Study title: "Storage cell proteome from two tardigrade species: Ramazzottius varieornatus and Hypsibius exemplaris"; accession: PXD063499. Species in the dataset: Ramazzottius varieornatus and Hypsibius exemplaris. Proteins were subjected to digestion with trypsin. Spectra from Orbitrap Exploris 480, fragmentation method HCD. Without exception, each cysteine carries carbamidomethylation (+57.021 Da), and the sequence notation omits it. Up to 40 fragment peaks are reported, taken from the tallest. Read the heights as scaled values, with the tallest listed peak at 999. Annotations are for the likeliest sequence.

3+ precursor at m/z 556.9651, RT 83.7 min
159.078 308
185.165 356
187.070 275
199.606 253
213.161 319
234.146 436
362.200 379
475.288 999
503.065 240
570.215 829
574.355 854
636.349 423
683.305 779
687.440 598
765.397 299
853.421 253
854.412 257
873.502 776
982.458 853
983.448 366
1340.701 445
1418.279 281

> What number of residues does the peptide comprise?
15 residues long.

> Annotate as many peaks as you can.
internal GE-CO (159.078) | internal LV-CO (185.165) | internal GE (187.070) | internal LV (213.161) | y2 (234.146) | y3 (362.200) | y4 (475.288) | b5 (570.215) | y5 (574.355) | b6 (683.305) | y6 (687.440) | b8 (853.421) | y8 (873.502) | b9 (982.458)

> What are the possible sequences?
TSHDELLGELVLQSK (high, 99%)

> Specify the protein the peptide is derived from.
Uncharacterized protein (RvY_06960, A0A1D1V3P4, Ramazzottius varieornatus), residues 291 to 305.

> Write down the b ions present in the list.
b5, b6, b8 and b9.

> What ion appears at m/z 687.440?
Identity of m/z 687.440: y6 - the last 6 residues (LVLQSK), charge 1+.